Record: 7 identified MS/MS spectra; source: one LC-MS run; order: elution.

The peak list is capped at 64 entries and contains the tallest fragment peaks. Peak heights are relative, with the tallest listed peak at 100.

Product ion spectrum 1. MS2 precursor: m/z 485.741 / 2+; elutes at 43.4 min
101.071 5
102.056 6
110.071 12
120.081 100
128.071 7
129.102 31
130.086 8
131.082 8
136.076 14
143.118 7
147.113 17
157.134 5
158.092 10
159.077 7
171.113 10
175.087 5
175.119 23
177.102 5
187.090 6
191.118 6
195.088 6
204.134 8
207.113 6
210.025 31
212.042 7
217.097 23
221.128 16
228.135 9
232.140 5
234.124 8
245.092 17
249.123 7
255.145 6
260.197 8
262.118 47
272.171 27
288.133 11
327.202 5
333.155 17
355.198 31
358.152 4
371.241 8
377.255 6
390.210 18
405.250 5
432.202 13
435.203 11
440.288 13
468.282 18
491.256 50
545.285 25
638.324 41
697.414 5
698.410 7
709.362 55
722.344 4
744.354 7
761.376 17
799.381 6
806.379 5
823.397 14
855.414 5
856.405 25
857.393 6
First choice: FNAFTGTGR
Probability: 0.99
Fragment ions:
- F immonium, 120.081
- y7, 709.362
- y5, 491.256
- b2, 262.118
- y6, 638.324
- y1, 175.119
- y4, 390.210
- b3, 333.155
- b2-NH3, 245.092
- internal FT-CO, 221.128
- y8, 823.397
- y1-NH3, 158.092
- a2, 234.124
- internal TG-CO, 131.082
- internal TG, 159.077
- internal FT, 249.123
- y2, 232.140
- y8-NH3, 806.379

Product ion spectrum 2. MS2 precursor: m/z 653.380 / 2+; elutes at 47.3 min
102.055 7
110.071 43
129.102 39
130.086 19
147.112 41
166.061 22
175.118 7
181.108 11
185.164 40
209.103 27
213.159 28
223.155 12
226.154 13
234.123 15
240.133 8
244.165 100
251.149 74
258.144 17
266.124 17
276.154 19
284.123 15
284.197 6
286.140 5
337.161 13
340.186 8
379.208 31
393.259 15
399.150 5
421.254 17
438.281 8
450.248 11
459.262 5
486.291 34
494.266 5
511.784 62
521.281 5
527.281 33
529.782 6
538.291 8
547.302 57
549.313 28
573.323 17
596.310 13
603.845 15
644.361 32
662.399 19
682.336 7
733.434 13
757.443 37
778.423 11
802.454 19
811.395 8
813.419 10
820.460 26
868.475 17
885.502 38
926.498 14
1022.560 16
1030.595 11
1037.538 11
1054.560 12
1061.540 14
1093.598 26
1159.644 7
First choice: VIAHQLASPLEK
Probability: 0.99
Fragment ions:
- y9^2, 511.784
- y10^2, 547.302
- H immonium, 110.071
- y1, 147.112
- a2, 185.164
- y1-H2O, 129.102
- y8, 885.502
- y7, 757.443
- y4, 486.291
- y6, 644.361
- internal HQL, 379.208
- b5, 549.313
- b2, 213.159
- internal AH, 209.103
- b8, 820.460
- y10, 1093.598
- y2, 276.154
- b8-H2O, 802.454
- b6, 662.399
- y1-NH3, 130.086
- b4, 421.254
- y8-NH3, 868.475
- internal HQ, 266.124
- y2-H2O, 258.144
- y5, 573.323
- y9, 1022.560
- a4, 393.259
- y11^2, 603.845
- b7, 733.434
- internal AHQ, 337.161
- internal AH-CO, 181.108
- internal IAHQ, 450.248
- b10, 1030.595
- internal PLE, 340.186
- E immonium, 102.055
- b11, 1159.644
- b3, 284.197
- b9^2, 459.262

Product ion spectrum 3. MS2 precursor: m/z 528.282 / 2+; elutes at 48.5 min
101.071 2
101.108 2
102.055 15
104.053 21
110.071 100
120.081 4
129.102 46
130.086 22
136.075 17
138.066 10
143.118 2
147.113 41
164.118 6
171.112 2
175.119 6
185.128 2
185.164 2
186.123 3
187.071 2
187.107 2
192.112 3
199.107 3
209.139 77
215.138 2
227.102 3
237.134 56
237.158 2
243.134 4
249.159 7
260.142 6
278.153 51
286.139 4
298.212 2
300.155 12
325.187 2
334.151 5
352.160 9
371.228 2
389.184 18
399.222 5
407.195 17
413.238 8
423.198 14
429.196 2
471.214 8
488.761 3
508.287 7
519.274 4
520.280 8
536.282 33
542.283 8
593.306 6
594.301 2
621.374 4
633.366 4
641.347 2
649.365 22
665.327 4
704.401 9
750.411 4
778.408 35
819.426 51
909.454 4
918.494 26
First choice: HVDALIEMK
Probability: 0.99
Fragment ions:
- H immonium, 110.071
- a2, 209.139
- b2, 237.134
- y2, 278.153
- y7, 819.426
- y1-H2O, 129.102
- y1, 147.113
- b7, 778.408
- b5, 536.282
- y8, 918.494
- y1-NH3, 130.086
- b6, 649.365
- M immonium, 104.053
- y3-H2O, 389.184
- y3, 407.195
- E immonium, 102.055
- b4, 423.198
- internal DAL, 300.155
- b3, 352.160
- y6, 704.401
- y4, 520.280
- internal DALI, 413.238
- a5, 508.287
- y2-H2O, 260.142
- b3-H2O, 334.151
- internal VDAL, 399.222
- b8, 909.454
- internal IE, 243.134
- y5, 633.366
- parent-H2O^2, 519.274
- internal VDA, 286.139
- a7, 750.411
- a6, 621.374
- internal DA, 187.071
- K immonium, 101.108
- internal IE-CO, 215.138
- b6^2, 325.187
- internal ALI, 298.212
- internal AL, 185.128

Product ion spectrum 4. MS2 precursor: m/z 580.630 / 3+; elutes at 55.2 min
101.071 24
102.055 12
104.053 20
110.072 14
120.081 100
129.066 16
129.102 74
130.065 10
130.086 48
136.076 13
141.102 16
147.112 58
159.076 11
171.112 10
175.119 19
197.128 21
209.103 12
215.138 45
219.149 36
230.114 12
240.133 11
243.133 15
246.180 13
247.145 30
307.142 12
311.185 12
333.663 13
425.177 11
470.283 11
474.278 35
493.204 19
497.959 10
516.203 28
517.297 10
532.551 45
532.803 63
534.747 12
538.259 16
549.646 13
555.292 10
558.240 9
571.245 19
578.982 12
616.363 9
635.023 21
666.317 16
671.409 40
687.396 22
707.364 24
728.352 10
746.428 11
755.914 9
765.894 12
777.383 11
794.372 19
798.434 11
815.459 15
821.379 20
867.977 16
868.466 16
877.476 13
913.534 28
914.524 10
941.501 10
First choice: AHTDLQQMQAVQIEK
Probability: 0.99
Fragment ions:
- y1-H2O, 129.102
- y1, 147.112
- y1-NH3, 130.086
- Q immonium, 101.071
- y12-NH3^2, 707.364
- y6, 687.396
- M immonium, 104.053
- b7, 794.372
- b5, 538.259
- b6, 666.317
- y7, 815.459
- H immonium, 110.072
- b6^2, 333.663
- E immonium, 102.055
- b2, 209.103
- y7-NH3, 798.434
- b4, 425.177
- y4, 517.297
- y5, 616.363

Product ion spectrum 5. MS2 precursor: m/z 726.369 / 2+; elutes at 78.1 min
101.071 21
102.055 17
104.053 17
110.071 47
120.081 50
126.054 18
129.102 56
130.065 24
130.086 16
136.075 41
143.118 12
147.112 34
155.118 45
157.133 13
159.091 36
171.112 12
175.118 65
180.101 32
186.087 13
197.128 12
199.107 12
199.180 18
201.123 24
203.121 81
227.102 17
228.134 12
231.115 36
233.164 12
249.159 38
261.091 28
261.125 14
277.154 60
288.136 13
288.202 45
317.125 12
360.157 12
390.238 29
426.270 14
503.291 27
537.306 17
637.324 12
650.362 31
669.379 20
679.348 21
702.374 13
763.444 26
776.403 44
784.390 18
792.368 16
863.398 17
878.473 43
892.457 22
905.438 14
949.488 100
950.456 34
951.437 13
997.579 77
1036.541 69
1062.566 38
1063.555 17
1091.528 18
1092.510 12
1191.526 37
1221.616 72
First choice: VMGQSADLFSLQR
Probability: 0.99
Fragment ions:
- a2, 203.121
- y11, 1221.616
- y9, 1036.541
- y1, 175.118
- F immonium, 120.081
- y7, 878.473
- b2, 231.115
- y5, 650.362
- y4, 503.291
- y6, 763.444
- Q immonium, 101.071
- M immonium, 104.053
- b3, 288.136
- internal MGQ, 317.125

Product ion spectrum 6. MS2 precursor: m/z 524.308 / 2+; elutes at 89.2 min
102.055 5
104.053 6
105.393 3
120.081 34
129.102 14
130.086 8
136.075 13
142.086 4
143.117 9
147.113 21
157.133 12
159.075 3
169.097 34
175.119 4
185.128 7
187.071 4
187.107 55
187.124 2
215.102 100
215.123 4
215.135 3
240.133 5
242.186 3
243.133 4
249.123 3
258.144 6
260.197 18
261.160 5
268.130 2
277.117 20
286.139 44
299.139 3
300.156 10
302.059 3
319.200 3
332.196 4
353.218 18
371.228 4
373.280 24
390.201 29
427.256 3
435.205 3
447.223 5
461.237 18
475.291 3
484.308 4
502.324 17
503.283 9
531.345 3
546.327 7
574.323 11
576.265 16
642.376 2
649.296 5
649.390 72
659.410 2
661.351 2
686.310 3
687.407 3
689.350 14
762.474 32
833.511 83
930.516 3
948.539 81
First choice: VDALFELLK
Probability: 0.99
Fragment ions:
- b2, 215.102
- y7, 833.511
- y8, 948.539
- y5, 649.390
- a2, 187.107
- b3, 286.139
- F immonium, 120.081
- y6, 762.474
- internal LFE, 390.201
- y3, 373.280
- y1, 147.113
- internal FE, 277.117
- y2, 260.197
- internal ALFE, 461.237
- y4, 502.324
- y1-H2O, 129.102
- internal AL-CO, 157.133
- internal DAL, 300.156
- internal LFEL, 503.283
- y1-NH3, 130.086
- internal AL, 185.128
- a3, 258.144
- internal DALF, 447.223
- E immonium, 102.055
- internal LF, 261.160
- internal EL, 243.133
- internal DA, 187.071
- internal ALF, 332.196
- y4-H2O, 484.308
- internal FE-CO, 249.123
- y2-H2O, 242.186
- internal DA-CO, 159.075
- b3-H2O, 268.130

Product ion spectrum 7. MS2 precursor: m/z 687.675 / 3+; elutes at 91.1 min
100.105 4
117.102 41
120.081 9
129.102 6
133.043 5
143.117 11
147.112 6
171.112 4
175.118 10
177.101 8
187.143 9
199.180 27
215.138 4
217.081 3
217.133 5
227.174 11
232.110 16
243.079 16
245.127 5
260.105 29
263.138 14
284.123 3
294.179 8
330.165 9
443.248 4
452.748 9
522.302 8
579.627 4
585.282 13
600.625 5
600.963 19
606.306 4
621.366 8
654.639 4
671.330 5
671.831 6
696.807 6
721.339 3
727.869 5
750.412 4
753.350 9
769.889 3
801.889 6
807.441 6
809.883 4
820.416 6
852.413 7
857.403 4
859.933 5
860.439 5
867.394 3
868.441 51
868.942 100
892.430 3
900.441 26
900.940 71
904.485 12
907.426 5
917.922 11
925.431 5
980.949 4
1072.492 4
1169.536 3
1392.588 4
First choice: LLTDILGLEDHLGDM(ox)DFK
Probability: 0.90
Fragment ions:
- a2, 199.180
- y16^2, 917.922
- b2, 227.174
- F immonium, 120.081
- y13^2, 753.350
- y2, 294.179
- y12^2, 696.807
- y1-H2O, 129.102
- y1, 147.112
- y14^2, 809.883
- y12, 1392.588
- b4, 443.248
- y15^2, 867.394

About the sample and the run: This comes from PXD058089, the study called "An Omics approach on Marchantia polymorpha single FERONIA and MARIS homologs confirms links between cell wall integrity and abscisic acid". Organism: Marchantia polymorpha. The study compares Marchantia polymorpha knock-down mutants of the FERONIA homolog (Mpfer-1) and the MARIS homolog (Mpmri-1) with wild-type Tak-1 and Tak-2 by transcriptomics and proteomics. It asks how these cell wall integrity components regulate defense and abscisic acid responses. Recorded for this sample: run type: fraction series; material: thallus with rhizoids; pooled conditions: Tak-1, Tak-2, Mpfer-1, Mpmri-1; extract: strong cation exchange fractionation; fraction: SCX fraction 8. The peptides result from digestion with trypsin. Spectra were acquired by HCD fragmentation; the instrument was Q Exactive Plus.